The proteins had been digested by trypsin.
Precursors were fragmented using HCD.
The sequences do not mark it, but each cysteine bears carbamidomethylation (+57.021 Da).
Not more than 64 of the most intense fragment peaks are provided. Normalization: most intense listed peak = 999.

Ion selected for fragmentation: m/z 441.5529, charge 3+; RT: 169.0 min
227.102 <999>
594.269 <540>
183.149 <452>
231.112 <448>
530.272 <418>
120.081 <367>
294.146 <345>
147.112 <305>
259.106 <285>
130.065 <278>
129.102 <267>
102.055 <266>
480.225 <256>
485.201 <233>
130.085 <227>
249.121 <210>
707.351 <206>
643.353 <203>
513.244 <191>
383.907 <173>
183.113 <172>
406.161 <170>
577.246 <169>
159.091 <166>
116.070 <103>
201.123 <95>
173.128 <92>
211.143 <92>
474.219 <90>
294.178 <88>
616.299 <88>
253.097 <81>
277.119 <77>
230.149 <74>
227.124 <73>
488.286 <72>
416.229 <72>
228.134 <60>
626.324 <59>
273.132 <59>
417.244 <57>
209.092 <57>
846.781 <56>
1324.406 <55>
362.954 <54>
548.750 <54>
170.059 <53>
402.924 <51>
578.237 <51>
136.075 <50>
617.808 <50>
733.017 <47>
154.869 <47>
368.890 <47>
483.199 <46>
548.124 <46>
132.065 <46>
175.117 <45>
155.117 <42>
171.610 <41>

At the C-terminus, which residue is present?
Lysine, symbol K.

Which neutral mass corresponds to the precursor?
By the relation M = (m/z − 1.00728) × 3, M is 1321.637 Da.

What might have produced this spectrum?
EFEPLLNWM(+15.99)K 99%

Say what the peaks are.
102.055  a1
120.081  imm F
129.102  y1-H2O
130.085  y1-NH3
147.112  y1
159.091  imm W
183.149  int PL-CO
209.092  int EP-H2O
211.143  int PL
227.102  int EP
228.134  int LN
230.149  y2-CH4SO
249.121  a2
259.106  b2-H2O
277.119  b2
294.146  y2
406.161  b3
416.229  y3-CH4SO
480.225  y3
485.201  b4-H2O
530.272  y4-CH4SO
577.246  y4-NH3
594.269  y4
616.299  b5
643.353  y5-CH4SO
707.351  y5

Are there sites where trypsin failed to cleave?
The peptide contains none.

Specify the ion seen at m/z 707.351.
Ion y5 is the peak at m/z 707.351: the last 5 residues (LNWMK), charge 1+.